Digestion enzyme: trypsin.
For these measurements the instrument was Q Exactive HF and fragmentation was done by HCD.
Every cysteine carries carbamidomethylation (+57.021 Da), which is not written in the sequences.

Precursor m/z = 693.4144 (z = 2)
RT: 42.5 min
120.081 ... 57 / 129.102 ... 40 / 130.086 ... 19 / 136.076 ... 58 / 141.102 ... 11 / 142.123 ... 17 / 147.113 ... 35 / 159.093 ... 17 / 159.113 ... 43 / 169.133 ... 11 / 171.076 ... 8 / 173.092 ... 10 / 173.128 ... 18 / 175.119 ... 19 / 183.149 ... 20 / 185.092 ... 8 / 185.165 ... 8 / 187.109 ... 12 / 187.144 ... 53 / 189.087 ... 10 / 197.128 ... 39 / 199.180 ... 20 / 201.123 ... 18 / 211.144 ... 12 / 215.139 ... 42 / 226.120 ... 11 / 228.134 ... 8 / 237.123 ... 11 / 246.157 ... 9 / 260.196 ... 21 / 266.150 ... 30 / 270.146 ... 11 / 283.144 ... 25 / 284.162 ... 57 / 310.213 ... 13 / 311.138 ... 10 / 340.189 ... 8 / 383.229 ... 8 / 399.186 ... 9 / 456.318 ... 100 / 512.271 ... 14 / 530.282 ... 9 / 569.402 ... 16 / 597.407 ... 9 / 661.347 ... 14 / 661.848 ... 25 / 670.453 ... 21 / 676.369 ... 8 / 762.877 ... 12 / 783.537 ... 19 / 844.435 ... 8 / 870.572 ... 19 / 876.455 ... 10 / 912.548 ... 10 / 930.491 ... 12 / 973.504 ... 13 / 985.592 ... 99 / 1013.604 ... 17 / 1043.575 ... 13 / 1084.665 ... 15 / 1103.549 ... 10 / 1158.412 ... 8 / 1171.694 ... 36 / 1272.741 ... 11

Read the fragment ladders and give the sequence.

The 2+ precursor ion, m/z 693.4144, has neutral mass 1384.814 Da.

For the y series, read from the C-terminus and start from water plus a proton (19.018):
y1 147.113: +128.095 = K
y2 260.196: +113.083 = L/I
y4 456.318: +196.122 = a gap consistent with P + V
y5 569.402: +113.084 = L/I
y6 670.453: +101.051 = T
y7 783.537: +113.084 = L/I
y8 870.572: +87.035 = S
y9 985.592: +115.020 = a gap consistent with D
y10 1084.665: +99.073 = V
y11 1171.694: +87.029 = S
y12 1272.741: +101.047 = T
Subtract the last y ion from the whole peptide (MH+): 113.08 = L/I

That gives LTSV[gap 115.020]SLTL[gap 196.122]LK; these steps do not settle the rest. L stands for leucine or isoleucine, which have the same mass.

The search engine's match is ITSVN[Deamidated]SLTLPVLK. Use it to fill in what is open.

115.020 = N[Deamidated] (calculated 115.027)
196.122 = PV (calculated 196.121)
Total: 1384.818 Da calculated, 1384.814 Da from the precursor.

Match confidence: secure
Fragment assignments:
129.102 → y1-H2O
130.086 → y1-NH3
147.113 → y1
159.113 → internal-SV-CO
171.076 → internal-TS-H2O
173.128 → internal-SL-CO
183.149 → internal-LP-CO
187.109 → internal-SV
187.144 → a2
189.087 → internal-TS
197.128 → b2-H2O
201.123 → internal-SL
211.144 → internal-LP
215.139 → b2
260.196 → y2
284.162 → b3-H2O
310.213 → internal-LPV
383.229 → b4-H2O
456.318 → y4
569.402 → y5
670.453 → y6
783.537 → y7
870.572 → y8
985.592 → y9
1084.665 → y10
1171.694 → y11
1272.741 → y12